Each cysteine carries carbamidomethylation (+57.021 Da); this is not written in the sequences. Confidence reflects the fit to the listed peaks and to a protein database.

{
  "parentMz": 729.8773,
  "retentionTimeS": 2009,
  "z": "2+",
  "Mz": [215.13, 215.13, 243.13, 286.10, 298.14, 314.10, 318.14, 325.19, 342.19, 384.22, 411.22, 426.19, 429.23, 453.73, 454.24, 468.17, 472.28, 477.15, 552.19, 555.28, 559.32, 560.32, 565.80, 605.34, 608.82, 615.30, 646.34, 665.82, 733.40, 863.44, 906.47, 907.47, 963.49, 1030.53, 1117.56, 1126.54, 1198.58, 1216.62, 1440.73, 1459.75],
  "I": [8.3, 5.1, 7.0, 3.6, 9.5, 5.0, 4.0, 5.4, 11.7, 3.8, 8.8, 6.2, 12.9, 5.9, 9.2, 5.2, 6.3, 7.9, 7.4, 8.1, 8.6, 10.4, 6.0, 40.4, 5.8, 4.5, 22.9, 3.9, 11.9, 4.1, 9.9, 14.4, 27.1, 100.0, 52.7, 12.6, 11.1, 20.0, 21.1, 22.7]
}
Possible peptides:
1. EIVSPAEQPGYIR (fairly confident)
Modified residues: none
Theoretical neutral mass: 1457.7514 Da
Error: -7.8 ppm
Intensity explained: 50%
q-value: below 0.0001
Observed mass: 1457.740 Da
Annotated peaks:
215.13 a_2
243.13 b_2
298.14 int PAE
411.22 b_4-18
429.23 b_4
605.34 y_5
608.82 y_11^2+
733.40 y_6
1030.53 y_9
1117.56 y_10
1216.62 y_11
Apparently also in the isolation window: DDTYGPYSSPSLR (2+), giving b_5 552.19, y_5 559.32, y_6 646.34, y_8 906.47, y_9 963.49, y_10 1126.54

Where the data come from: The digesting enzyme was trypsin.